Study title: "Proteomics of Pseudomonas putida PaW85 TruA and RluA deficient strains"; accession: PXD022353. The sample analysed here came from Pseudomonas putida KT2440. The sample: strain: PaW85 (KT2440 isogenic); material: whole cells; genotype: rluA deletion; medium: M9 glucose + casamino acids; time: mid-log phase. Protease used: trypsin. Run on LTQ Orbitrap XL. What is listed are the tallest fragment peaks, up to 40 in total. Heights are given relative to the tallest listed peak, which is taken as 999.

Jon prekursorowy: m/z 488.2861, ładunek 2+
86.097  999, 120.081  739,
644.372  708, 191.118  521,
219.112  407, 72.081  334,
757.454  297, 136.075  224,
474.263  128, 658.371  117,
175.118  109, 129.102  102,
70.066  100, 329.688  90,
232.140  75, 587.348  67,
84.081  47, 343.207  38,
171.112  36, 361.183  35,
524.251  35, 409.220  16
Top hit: AFIGLLEGR - firm, 99%
PTMs: none | Calculated monoisotopic mass: 974.5549 Da | Matched intensity: 79% | Cleavages seen: 7 of 8 | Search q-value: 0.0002 | Source protein: NADPH-dependent curcumin/dihydrocurcumin reductase (curA, Q88K17) | Location: 324-332 | Species: Pseudomonas putida | Order not shown by the fragments: A1-F2
Peak assignments: y1 (175.118); y2 (232.140); y3 (361.183); y4 (474.263); y5 (587.348); y6 (644.372); y7 (757.454); b2 (219.112); a2 (191.118); int IG (171.112); imm. L/I (86.097); imm. F (120.081)